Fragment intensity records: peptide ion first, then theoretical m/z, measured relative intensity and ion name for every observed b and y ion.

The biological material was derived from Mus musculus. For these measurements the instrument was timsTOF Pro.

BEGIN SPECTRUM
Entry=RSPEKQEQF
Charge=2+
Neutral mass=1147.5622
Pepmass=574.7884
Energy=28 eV
mz[598.331] = 100 <b5>
mz[470.236] = 79 <b4>
mz[423.187] = 75 <y3>
mz[726.389] = 73 <b6>
mz[551.246] = 59 <y4>
mz[855.432] = 51 <b7>
mz[679.341] = 28 <y5>
END SPECTRUM

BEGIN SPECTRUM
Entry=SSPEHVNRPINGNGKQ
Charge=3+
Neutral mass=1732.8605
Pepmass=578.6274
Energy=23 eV
mz[401.167] = 100 <b4>
mz[794.403] = 84 <b15++>
mz[549.294] = 82 <y10++>
mz[598.828] = 74 <y11++>
mz[667.358] = 74 <y12++>
mz[637.294] = 73 <b6>
mz[780.406] = 63 <y14++>
mz[559.291] = 53 <b10++>
mz[731.879] = 52 <y13++>
mz[538.226] = 43 <b5>
mz[751.337] = 42 <b7>
mz[907.438] = 38 <b8>
mz[617.300] = 34 <y6>
mz[730.355] = 19 <b14++>
mz[492.273] = 9 <y9++>
END SPECTRUM

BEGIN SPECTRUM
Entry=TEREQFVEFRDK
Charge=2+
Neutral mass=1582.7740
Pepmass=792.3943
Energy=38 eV
mz[516.241] = 100 <b4>
mz[1019.479] = 88 <b8>
mz[694.352] = 49 <y5>
mz[565.309] = 48 <y4>
mz[793.420] = 48 <y6>
mz[387.199] = 39 <b3>
mz[1068.547] = 39 <y8>
mz[791.368] = 33 <b6>
mz[940.489] = 33 <y7>
END SPECTRUM

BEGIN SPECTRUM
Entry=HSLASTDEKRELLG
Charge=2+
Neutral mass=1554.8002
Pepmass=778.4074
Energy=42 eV
mz[338.182] = 100 <b3>
mz[409.219] = 76 <b4>
mz[712.326] = 69 <b7>
mz[844.489] = 67 <y7>
mz[959.516] = 55 <y8>
mz[496.251] = 44 <b5>
mz[597.299] = 42 <b6>
mz[715.446] = 42 <y6>
mz[587.351] = 35 <y5>
mz[1060.563] = 31 <y9>
mz[841.369] = 27 <b8>
mz[969.464] = 22 <b9>
END SPECTRUM